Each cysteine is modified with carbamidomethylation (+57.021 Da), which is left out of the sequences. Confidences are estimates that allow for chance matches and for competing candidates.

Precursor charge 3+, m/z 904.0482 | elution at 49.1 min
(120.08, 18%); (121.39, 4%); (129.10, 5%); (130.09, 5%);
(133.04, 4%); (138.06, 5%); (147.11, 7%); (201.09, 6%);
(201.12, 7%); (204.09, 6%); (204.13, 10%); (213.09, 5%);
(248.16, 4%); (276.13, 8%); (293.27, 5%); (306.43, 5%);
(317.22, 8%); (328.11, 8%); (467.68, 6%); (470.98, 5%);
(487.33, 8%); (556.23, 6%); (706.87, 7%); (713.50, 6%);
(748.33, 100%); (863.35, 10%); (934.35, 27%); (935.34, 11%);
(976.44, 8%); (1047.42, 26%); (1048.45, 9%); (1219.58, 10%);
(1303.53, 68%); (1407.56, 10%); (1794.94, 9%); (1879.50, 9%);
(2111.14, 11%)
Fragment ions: 129.10 is y(1)-H2O, 130.09 is y(1)-NH3, 133.04 is immonium C(cam), 147.11 is y(1), 201.12 is int(VT), 213.09 is int(PD), 248.16 is y(2), 328.11 is int(PDD), 467.68 is b(7)++, 748.33 is y(6), 863.35 is y(7), 934.35 is b(7), 976.44 is y(8), 1047.42 is b(8), 1303.53 is y(11), 1407.56 is b(11)
Match: TREECEELCVTPDDLDPCDQTK [probable, 90%]
Mods: only the fixed ones
Calculated monoisotopic mass: 2709.1204 Da
Error: +0.9 ppm
Intensity explained: 65%
Backbone bonds with an ion: 8 of 21
Precursor neutral mass: 2709.123 Da

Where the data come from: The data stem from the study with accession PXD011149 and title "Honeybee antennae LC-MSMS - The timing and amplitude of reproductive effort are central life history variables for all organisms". The sample was prepared from Apis mellifera. The proteins underwent trypsin digestion. For these measurements the instrument was Q Exactive.